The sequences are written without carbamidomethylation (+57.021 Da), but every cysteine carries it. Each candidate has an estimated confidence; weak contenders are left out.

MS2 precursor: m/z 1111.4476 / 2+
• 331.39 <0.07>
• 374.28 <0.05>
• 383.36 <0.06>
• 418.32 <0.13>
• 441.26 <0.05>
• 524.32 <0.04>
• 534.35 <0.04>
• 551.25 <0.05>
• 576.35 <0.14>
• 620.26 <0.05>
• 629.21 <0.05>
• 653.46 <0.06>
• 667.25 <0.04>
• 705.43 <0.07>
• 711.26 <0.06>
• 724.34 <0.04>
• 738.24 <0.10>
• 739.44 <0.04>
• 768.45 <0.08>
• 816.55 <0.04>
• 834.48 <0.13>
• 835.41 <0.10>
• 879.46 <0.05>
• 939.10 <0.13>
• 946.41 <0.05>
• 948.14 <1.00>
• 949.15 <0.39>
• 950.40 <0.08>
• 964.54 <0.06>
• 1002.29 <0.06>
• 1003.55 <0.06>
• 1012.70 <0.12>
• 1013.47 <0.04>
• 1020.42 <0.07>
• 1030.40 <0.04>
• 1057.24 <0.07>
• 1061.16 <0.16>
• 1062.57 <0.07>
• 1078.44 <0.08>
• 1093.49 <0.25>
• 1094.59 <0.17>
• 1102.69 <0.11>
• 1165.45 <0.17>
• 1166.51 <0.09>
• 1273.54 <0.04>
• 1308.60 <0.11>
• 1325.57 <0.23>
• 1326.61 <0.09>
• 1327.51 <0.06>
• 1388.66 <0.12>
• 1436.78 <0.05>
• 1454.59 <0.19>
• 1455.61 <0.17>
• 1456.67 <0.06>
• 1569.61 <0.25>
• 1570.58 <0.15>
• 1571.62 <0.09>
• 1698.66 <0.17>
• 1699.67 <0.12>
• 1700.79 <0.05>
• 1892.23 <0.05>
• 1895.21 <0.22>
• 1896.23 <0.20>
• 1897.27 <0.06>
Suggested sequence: TPEPVEDECSEDEESASPSK
Match confidence: very high
Modified residues: only the fixed ones | Elemental formula: C88H136N22O43S | Calculated mass: 2220.8852 Da | Order not fixed by the main ion series: P4-V5, S15-A16, P18-K20
Peaks accounted for:
• 331.39 <0.07> [y3]
• 374.28 <0.05> [unknown]
• 383.36 <0.06> [unknown]
• 418.32 <0.13> [y4]
• 441.26 <0.05> [unknown]
• 524.32 <0.04> [b5]
• 534.35 <0.04> [unknown]
• 551.25 <0.05> [unknown]
• 576.35 <0.14> [y6]
• 620.26 <0.05> [unknown]
• 629.21 <0.05> [unknown]
• 653.46 <0.06> [b6]
• 667.25 <0.04> [unknown]
• 705.43 <0.07> [y7]
• 711.26 <0.06> [unknown]
• 724.34 <0.04> [unknown]
• 738.24 <0.10> [unknown]
• 739.44 <0.04> [unknown]
• 768.45 <0.08> [b7]
• 816.55 <0.04> [y8-H2O]
• 834.48 <0.13> [y8]
• 835.41 <0.10> [unknown]
• 879.46 <0.05> [b8-H2O]
• 939.10 <0.13> [y17-H2O²⁺]
• 946.41 <0.05> [unknown]
• 948.14 <1.00> [y17²⁺]
• 949.15 <0.39> [unknown]
• 950.40 <0.08> [unknown]
• 964.54 <0.06> [unknown]
• 1002.29 <0.06> [unknown]
• 1003.55 <0.06> [y18-H2O²⁺]
• 1012.70 <0.12> [y18²⁺]
• 1013.47 <0.04> [unknown]
• 1020.42 <0.07> [unknown]
• 1030.40 <0.04> [unknown]
• 1057.24 <0.07> [unknown]
• 1061.16 <0.16> [y19²⁺]
• 1062.57 <0.07> [unknown]
• 1078.44 <0.08> [y10]
• 1093.49 <0.25> [unknown]
• 1094.59 <0.17> [unknown]
• 1102.69 <0.11> [p-H2O²⁺]
• 1165.45 <0.17> [y11]
• 1166.51 <0.09> [y11+i]
• 1273.54 <0.04> [b11]
• 1308.60 <0.11> [y12-NH3]
• 1325.57 <0.23> [y12]
• 1326.61 <0.09> [y12+i]
• 1327.51 <0.06> [unknown]
• 1388.66 <0.12> [b12]
• 1436.78 <0.05> [unknown]
• 1454.59 <0.19> [y13]
• 1455.61 <0.17> [y13+i]
• 1456.67 <0.06> [unknown]
• 1569.61 <0.25> [y14]
• 1570.58 <0.15> [y14+i]
• 1571.62 <0.09> [unknown]
• 1698.66 <0.17> [y15]
• 1699.67 <0.12> [y15+i]
• 1700.79 <0.05> [unknown]
• 1892.23 <0.05> [unknown]
• 1895.21 <0.22> [unknown]
• 1896.23 <0.20> [unknown]
• 1897.27 <0.06> [unknown]

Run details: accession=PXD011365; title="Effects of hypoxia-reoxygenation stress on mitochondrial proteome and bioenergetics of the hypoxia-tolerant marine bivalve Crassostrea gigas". This one is from Magallana gigas. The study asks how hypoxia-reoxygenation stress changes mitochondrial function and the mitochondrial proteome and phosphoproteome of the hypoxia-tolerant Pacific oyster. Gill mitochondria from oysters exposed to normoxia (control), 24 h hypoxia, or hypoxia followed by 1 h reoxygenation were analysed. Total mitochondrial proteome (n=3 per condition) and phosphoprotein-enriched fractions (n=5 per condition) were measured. The sample: material: gill mitochondria; extract: phosphoprotein-enriched mitochondrial proteins. Digestion protease: trypsin. Low-resolution MS/MS; allow 0.5 m/z on fragment masses.